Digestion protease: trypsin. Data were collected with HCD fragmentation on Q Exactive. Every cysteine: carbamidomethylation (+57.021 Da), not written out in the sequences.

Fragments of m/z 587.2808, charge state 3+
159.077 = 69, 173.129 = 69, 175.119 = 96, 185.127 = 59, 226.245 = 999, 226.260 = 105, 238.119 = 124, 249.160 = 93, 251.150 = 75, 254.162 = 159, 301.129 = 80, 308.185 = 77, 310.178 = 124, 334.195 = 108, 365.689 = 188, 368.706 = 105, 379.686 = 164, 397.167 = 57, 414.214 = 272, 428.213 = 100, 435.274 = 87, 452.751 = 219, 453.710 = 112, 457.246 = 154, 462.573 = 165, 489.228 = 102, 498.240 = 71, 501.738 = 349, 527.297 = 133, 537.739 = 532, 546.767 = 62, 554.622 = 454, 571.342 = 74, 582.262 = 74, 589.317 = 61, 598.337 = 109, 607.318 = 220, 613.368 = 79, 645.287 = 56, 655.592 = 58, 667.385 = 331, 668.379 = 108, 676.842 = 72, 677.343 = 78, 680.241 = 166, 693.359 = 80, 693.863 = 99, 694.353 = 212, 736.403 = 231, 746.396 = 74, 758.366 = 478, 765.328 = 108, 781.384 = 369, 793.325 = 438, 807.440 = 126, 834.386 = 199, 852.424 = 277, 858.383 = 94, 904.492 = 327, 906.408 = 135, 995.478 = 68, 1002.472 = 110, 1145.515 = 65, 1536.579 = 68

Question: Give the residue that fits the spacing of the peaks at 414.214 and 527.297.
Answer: A difference of 113.083 is observed; it matches leucine or isoleucine (L/I), residue mass 113.084.

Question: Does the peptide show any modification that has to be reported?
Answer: Yes. What should be reported: phosphorylation on S9.

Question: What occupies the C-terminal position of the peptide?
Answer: Lysine (K).

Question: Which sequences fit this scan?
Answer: IYHLACPAS[Phospho]PIFYK, probability 99%

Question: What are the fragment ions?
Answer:
ion	m/z
y2	310.178
y3	457.246
y5	667.385
y5++	334.195
y6	834.386
y8	1002.472
y8++	501.738
b3	414.214
b4	527.297
b5	598.337
b6	758.366
b6++	379.686
b7++	428.213
y6-H3PO4	736.403
y6-H3PO4++	368.706
y7-H3PO4	807.440
y8-H3PO4	904.492
y8-H3PO4++	452.751
y12-H3PO4++	693.359
b9-H3PO4	995.478
b9-H3PO4++	498.240
b10-H3PO4++	546.767
b12-H3PO4++	676.842
a2	249.160
precursor-H3PO4+++	554.622
int(LA)	185.127
int(HL)	251.150
int(YH)	301.129
b12-H3PO4++ M+1	677.343
y12-H3PO4++ M+1	693.863

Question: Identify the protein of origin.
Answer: UDP-glucuronic acid decarboxylase 3 (UXS3, Q9FIE8), residues 98 to 111 (shared; other genes: 4).

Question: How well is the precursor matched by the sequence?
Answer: With a calculated m/z of 587.2808, the error comes to +0.1 ppm.

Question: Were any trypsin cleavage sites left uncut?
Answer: No.